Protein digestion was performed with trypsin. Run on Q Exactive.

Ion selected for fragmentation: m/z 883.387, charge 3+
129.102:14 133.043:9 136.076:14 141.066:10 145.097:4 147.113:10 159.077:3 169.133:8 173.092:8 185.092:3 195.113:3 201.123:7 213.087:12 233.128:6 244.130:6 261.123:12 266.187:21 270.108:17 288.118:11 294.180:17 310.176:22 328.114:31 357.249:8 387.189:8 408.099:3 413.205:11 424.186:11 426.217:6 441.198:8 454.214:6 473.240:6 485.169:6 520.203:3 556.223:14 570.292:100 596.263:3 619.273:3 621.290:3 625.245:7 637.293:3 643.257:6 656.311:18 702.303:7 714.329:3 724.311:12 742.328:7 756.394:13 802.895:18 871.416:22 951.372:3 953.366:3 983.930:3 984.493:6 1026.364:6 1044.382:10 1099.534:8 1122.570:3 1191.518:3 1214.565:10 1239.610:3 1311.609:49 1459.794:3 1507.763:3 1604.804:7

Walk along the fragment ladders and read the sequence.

A precursor at m/z 883.387 with charge 3+ means a neutral mass of 2647.139 Da.

y fragments, read from the C-terminus, starting with one water and one proton (19.018):
y1 147.113: +128.095 = K
y2 310.176: +163.063 = Y
y3 473.240: +163.064 = Y
y4 570.292: +97.052 = P
y6 756.394: +186.102 = a gap, perhaps S + V
y7 871.416: +115.022 = D
y8 984.493: +113.077 = L/I
y9 1099.534: +115.041 = D
y10 1214.565: +115.031 = D
y11 1311.609: +97.044 = P
From the last y ion to the whole peptide (MH+): 1336.54 = a gap (residues unknown)

Stepping through the b ions from the N-terminus, beginning from a proton (1.007):
b2 159.077: +158.070 = a gap, perhaps A + S, or G + T
b3 288.118: +129.041 = E
b4 387.189: +99.071 = V
b6 637.293: +250.104 = a gap, perhaps S + Y
b7 724.311: +87.018 = S
b9 1044.382: +320.071 = a gap consistent with C(+57.02) + C(+57.02)

b 1044.382 plus y 1311.609 differs from the neutral mass plus two protons by 293.16 = a gap, perhaps H + R

That gives <158.070>EV<250.104>S<320.071><293.16>PDDLD<186.102>PYYK; these steps do not settle the rest. L = Leu or Ile.

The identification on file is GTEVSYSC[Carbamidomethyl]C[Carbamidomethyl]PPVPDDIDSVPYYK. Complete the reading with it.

158.070 = GT (calculated 158.069)
250.104 = SY (calculated 250.095)
320.071 = C[Carbamidomethyl]C[Carbamidomethyl] (calculated 320.061)
293.16 = PPV (calculated 293.174)
186.102 = SV (calculated 186.100)
The whole peptide comes to 2647.146 Da, against 2647.139 measured.

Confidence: 99%
Identified fragments: [(570.292, "y4"), (1311.609, "y11"), (328.114, "int. PDD"), (871.416, "y7"), (310.176, "y2"), (656.311, "y11(2+)"), (802.895, "y14(2+)"), (270.108, "b3-H2O"), (294.180, "int. PPV"), (129.102, "y1-H2O"), (556.223, "int. PDDID"), (136.076, "immonium Y"), (756.394, "y6"), (261.123, "int. PY"), (213.087, "int. PD"), (724.311, "b7"), (288.118, "b3"), (424.186, "int. PYY"), (1214.565, "y10"), (1044.382, "b9"), (147.113, "y1"), (141.066, "b2-H2O"), (133.043, "immonium C(cam)"), (441.198, "int. PDDI"), (1099.534, "y9"), (387.189, "b4"), (1604.804, "y14"), (984.493, "y8"), (233.128, "int. PY-CO"), (1026.364, "b9-H2O"), (643.257, "int. PDDIDS"), (473.240, "y3"), (454.214, "int. C[Carbamidomethyl]PPV"), (159.077, "b2"), (637.293, "b6"), (195.113, "int. PP"), (408.099, "int. SC[Carbamidomethyl]C[Carbamidomethyl]"), (621.290, "int. PPVPDD"), (185.092, "int. PD-CO"), (619.273, "b6-H2O")]